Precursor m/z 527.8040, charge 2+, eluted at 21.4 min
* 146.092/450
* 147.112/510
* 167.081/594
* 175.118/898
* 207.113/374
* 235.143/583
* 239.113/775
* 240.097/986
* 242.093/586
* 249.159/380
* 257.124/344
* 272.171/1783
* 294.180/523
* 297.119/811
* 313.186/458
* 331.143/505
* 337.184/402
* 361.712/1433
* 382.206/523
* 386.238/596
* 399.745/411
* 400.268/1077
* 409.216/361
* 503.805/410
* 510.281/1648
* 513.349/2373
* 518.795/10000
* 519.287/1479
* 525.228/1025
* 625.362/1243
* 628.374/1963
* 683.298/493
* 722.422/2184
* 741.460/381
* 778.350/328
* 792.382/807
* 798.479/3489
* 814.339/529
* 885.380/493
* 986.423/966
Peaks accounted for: 175.118: y1, 239.113: b2-H2O, 240.097: b2-NH3, 257.124: b2, 272.171: y2, 297.119: b3-NH3, 399.745: y7^2, 400.268: y3, 409.216: b4-H2O, 513.349: y4, 518.795: prec-H2O^2, 519.287: prec-NH3^2, 525.228: b5-NH3, 628.374: y5, 741.460: y6, 798.479: y7
Call: QQGLDIKPR
P(correct): 0.99
PTMs: none
Intensity explained: 62%
Bond coverage: 7 of 8
Observed mass: 1053.593 Da

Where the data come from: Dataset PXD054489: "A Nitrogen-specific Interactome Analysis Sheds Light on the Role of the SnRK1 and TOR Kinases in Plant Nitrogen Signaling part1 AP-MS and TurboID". Sample species: Arabidopsis thaliana. Recorded for this sample: strain: PSB-D cell culture; material: cell suspension culture cells. Digestion was done with trypsin. Instrument used: Q Exactive.